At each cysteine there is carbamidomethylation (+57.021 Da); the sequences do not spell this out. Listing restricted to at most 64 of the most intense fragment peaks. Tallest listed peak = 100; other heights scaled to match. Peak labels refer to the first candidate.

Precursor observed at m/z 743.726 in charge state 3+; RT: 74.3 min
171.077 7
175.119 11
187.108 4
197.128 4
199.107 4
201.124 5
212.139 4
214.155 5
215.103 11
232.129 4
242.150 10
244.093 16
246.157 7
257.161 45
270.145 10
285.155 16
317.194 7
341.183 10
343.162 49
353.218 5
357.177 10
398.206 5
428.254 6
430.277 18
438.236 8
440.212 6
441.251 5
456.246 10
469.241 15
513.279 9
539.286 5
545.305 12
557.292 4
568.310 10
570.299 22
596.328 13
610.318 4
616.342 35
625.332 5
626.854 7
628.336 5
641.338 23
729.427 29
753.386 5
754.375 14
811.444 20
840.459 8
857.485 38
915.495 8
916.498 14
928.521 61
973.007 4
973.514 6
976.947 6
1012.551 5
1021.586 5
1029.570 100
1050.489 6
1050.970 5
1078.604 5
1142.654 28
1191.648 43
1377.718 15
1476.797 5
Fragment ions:
175.12 → y_1 +R
246.16 → y_2 +A
317.19 → y_3 +A
430.28 → y_4 +L
545.31 → y_5 +D
616.34 → y_6 +A
729.43 → y_7 +L
857.49 → y_8 +Q
928.52 → y_9 +A
1029.57 → y_10 +T
1142.65 → y_11 +L
840.46 → y_8-NH3
1012.55 → y_10-NH3
187.11 → VD-CO internal
214.16 → QL-CO internal
215.10 → VD internal
242.15 → QL internal
Possible identities:
1. LAKCDRVDQ(deam)LTAQLADLAAR	0.80
2. LAKCDRVDQLTAQLADLAAR isolated at M+1	0.15
Deamidation and a 13C precursor both add about 1 Da.
Protein: Vinculin (VCL, P18206); Location: 542-561; Neutral mass: 2228.156 Da

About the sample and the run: Organism: Homo sapiens. Experimental condition: material: lung tissue; clinical group: adjacent non-malignant lung tissue; method: nanoLC-MS/MS, Q Exactive Plus, data-dependent, label-free. The technique used to fragment the peptides was HCD.